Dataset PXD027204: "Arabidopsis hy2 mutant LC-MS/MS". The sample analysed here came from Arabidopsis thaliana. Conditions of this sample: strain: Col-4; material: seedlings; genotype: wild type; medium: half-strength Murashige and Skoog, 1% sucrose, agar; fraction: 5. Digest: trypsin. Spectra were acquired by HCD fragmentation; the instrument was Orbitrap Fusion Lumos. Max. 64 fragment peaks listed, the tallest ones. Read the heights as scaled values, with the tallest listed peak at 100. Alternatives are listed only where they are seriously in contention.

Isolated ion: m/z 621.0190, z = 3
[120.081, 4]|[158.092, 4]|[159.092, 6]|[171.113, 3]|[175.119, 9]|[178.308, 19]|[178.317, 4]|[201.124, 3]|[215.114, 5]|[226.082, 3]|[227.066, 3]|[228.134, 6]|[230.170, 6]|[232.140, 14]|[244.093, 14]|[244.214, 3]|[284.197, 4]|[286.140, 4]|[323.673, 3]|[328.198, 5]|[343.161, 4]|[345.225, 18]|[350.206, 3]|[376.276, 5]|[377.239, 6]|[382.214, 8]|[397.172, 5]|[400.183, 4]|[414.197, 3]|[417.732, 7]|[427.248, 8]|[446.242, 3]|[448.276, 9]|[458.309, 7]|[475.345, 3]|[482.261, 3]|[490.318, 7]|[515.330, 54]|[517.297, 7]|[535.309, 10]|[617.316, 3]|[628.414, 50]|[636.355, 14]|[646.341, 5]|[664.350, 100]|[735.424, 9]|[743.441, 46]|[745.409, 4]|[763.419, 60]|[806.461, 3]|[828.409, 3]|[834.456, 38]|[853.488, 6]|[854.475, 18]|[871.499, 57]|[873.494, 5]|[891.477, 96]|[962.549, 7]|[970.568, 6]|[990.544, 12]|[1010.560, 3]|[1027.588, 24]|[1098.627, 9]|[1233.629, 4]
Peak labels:
m/z 175.12: y1
m/z 232.14: y2
m/z 345.23: y3
m/z 458.31: y4
m/z 515.33: y5
m/z 628.41: y6
m/z 743.44: y7
m/z 871.50: y8
m/z 970.57: y9
m/z 1027.59: y10
m/z 1098.63: y11
m/z 377.24: b1
m/z 448.28: b2
m/z 535.31: b3
m/z 664.35: b4
m/z 763.42: b5
m/z 834.46: b6
m/z 891.48: b7
m/z 990.54: b8
m/z 1233.63: b10
m/z 158.09: y1-NH3
m/z 215.11: y2-NH3
m/z 328.20: y3-NH3
m/z 853.49: y8-H2O
m/z 854.48: y8-NH3
m/z 427.25: y8-H2O++
m/z 1010.56: y10-NH3
m/z 517.30: b3-H2O
m/z 646.34: b4-H2O
m/z 745.41: b5-H2O
m/z 636.36: a4
m/z 735.42: a5
m/z 806.46: a6
m/z 962.55: a8
m/z 171.11: int. VA
m/z 228.13: int. VQ
m/z 244.09: int. QD
m/z 284.20: int. LGI
m/z 286.14: int. DLG
m/z 343.16: int. VQD
m/z 400.18: int. GVQD
m/z 414.20: int. QDLG
m/z 120.08: immonium F
m/z 230.17: intact tag
Suggested sequence: (+229.16)-FASEVAGVQDLGILGR [0.99]
Modifications: a TMT 6/10/11-plex tag on the N-terminus; Theoretical neutral mass: 1860.0308 Da; Mass error: +2.3 ppm; Order not fixed by the main ion series: none